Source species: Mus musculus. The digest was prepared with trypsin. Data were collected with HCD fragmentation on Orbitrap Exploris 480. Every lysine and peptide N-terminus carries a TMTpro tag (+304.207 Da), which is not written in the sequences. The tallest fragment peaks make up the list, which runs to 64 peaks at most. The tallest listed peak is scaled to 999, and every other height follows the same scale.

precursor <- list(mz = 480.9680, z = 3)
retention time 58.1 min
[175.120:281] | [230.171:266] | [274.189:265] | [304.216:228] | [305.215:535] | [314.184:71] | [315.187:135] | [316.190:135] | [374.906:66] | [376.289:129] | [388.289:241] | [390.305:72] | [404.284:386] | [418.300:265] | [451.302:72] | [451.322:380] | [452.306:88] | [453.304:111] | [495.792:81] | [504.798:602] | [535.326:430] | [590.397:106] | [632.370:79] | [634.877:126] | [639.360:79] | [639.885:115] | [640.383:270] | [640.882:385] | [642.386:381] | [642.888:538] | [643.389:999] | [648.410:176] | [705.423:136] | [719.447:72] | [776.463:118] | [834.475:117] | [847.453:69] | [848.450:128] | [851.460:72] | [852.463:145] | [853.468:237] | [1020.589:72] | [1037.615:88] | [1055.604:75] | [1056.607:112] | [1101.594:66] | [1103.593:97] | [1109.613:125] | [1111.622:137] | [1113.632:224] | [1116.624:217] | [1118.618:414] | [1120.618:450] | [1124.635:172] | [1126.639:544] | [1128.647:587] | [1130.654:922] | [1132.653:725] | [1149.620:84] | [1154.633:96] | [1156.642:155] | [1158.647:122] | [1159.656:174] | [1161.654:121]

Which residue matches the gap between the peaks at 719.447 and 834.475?
The residue matching the gap of 115.028 is aspartate (D), residue mass 115.027.

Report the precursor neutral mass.
The neutral mass is 1439.882 Da, from (m/z − 1.00728) × 3.

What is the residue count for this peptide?
A total of 7 residues.

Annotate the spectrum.
304.22: y2++; 305.22: cleaved tag; 376.29: a1+; 404.28: b1+; 451.32: y1+; 495.79: b6++; 535.33: b2+; 590.40: y2-NH3+; 648.41: b3+; 705.42: y3-NH3+; 719.45: b4+; 776.46: y4-NH3+; 834.48: b5+; 1020.59: y6-NH3+; 1037.62: y6+

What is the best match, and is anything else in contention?
VMLADRK - very high, 99%

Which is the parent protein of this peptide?
Protein kinase C alpha type (Prkca, P20444), residues 353 to 359.

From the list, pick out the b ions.
b1, b2, b3, b4, b5 and b6.